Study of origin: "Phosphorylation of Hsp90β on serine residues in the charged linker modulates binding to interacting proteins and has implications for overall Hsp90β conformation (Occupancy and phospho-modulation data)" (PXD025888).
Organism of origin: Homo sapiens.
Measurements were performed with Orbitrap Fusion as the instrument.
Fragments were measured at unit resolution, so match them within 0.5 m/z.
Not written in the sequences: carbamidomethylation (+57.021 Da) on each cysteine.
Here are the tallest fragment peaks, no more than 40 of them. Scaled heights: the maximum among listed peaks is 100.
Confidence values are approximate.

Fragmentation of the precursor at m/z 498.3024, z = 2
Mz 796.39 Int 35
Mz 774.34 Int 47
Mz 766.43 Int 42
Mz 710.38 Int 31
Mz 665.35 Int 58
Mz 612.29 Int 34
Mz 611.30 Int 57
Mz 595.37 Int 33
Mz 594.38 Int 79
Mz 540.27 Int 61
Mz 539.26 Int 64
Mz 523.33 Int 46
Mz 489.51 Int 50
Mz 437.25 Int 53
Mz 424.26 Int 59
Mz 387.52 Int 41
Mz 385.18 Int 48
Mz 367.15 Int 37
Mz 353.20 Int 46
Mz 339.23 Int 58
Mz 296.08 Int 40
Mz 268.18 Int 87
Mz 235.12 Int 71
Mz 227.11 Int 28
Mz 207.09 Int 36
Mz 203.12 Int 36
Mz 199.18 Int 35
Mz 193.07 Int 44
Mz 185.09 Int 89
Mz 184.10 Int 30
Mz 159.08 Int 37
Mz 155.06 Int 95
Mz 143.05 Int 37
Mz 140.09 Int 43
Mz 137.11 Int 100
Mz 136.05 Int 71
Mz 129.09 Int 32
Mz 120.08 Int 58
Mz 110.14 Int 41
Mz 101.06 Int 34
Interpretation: QTTAAVGVLK[Label:13C(6)15N(2)]
How sure: 99%
PTMs: a heavy SILAC label on K10; Elemental formula: C37[13C]6H78N10[15N]2O14; Theoretical neutral mass: 994.5902 Da; Precursor error: +0.0 ppm; Matched intensity: 42%; Bonds covered: 8 of 9; Order not fixed by the main ion series: Q1-T2
Peak annotations: 155.06 -> y1 +K[Label:13C(6)15N(2)], 268.18 -> y2 +L, 367.15 -> y3 +V, 424.26 -> y4 +G, 523.33 -> y5 +V, 594.38 -> y6 +A, 665.35 -> y7 +A, 766.43 -> y8 +T, 137.11 -> y1-H2O, 385.18 -> b4-NH3, 611.30 -> b7-H2O, 710.38 -> b8-H2O, 101.06 -> a1, 489.51 -> precursor-H2O 2+, 595.37 -> y6 isotope